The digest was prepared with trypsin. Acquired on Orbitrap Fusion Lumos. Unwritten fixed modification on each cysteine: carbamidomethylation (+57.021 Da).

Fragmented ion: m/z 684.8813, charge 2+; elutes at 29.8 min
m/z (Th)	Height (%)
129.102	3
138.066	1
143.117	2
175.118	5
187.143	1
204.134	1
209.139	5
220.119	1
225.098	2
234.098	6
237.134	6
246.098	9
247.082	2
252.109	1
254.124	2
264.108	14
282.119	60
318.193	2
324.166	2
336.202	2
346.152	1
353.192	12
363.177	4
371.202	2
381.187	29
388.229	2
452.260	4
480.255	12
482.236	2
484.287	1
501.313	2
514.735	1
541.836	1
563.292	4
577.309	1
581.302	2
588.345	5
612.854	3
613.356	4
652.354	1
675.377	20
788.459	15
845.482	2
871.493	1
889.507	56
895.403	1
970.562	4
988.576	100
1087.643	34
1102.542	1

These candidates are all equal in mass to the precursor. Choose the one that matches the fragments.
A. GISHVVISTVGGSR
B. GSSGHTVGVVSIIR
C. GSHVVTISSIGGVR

Answer: C
For the b and y ions, the match counts are 1 for A, 2 for B and 14 for C.

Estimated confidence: 0.99
Assigned peaks: 175.12 y1; 209.14 int HV-CO; 225.10 int SH; 237.13 int HV; 254.12 a3; 264.11 b3-H2O; 282.12 b3; 324.17 int SHV; 336.20 int HVV; 353.19 a4; 363.18 b4-H2O; 371.20 y4-NH3; 381.19 b4; 388.23 y4; 452.26 a5; 480.26 b5; 484.29 y5-NH3; 501.31 y5; 563.29 b6-H2O; 581.30 b6; 588.35 y6; 612.85 y12 2+; 613.36 y12 2+ iso1; 675.38 y7; 788.46 y8; 871.49 y9-H2O; 889.51 y9; 970.56 y10-H2O; 988.58 y10; 1087.64 y11